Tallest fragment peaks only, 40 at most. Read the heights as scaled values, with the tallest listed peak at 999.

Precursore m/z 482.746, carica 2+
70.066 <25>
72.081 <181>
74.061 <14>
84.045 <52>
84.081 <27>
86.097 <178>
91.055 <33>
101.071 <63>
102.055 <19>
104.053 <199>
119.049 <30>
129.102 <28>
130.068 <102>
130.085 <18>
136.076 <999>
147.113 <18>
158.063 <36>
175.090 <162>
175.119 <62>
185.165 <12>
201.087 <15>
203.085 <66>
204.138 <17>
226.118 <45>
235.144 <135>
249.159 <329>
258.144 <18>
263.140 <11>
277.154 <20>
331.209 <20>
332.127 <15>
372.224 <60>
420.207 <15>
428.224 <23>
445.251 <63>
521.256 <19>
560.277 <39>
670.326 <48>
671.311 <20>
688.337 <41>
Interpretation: YLQDNGVR, 0.99
PTMs: none
Monoisotopic mass: 963.4774 Da
Intensity explained: 65%
Taxon: Priestia megaterium
Order taken from the database: Y1-L2, G6-V7
Ion assignments: 175.119 y1 +R, 331.209 y3 +GV, 445.251 y4 +N, 560.277 y5 +D, 688.337 y6 +Q, 277.154 b2 +YL, 428.224 y4-NH3, 670.326 y6-H2O, 671.311 y6-NH3, 249.159 a2, 72.081 imm. V, 84.045 imm. Q-NH3, 86.097 imm. L/I, 101.071 imm. Q, 136.076 imm. Y

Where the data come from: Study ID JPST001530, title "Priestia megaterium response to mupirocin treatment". Derived from Priestia megaterium NBRC 15308 = ATCC 14581. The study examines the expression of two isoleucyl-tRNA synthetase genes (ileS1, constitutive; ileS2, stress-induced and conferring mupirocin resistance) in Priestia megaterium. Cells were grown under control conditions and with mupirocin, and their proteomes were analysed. The sample: strain: NBRC 15308 (ATCC 14581). Proteolysis was carried out with trypsin. Tandem mass spectra were obtained on Q Exactive.